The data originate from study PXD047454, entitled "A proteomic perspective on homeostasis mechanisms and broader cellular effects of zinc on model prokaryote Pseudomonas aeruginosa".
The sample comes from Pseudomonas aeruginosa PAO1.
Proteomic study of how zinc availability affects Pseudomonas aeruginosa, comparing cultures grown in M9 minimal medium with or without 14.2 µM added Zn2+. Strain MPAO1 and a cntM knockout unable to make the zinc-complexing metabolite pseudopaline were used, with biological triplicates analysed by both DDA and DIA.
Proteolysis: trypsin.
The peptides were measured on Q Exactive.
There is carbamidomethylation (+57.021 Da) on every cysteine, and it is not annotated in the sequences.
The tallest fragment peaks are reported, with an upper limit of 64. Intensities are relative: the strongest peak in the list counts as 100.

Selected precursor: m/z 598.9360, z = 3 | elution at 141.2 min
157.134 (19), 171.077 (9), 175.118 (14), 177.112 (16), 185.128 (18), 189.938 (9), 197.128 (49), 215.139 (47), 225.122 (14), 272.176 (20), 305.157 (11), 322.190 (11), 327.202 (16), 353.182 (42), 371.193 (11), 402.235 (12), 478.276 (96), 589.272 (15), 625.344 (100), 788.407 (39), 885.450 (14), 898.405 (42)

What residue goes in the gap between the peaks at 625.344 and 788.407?
Difference 163.063, in line with tyrosine (Y) (residue mass 163.063).

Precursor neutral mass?
1793.786 Da, obtained as 3 × (m/z − 1.00728).

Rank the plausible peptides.
ELQSCM(+15.99)QNYFGVFR
Estimated probability: 99%

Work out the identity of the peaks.
y1	175.118
a2	215.139
b2-18	225.122
y2-17	305.157
y2	322.190
b3-18	353.182
b3	371.193
y4	478.276
y9(2+)	589.272
y5	625.344
y6	788.407

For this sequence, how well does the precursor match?
The m/z should be 598.9361 in theory, so the error is -0.2 ppm.

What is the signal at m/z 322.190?
What appears at m/z 322.190 is y2, namely the last 2 residues (FR), charge 1+.

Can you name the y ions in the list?
y1, y2, y4, y5, y6 and y9.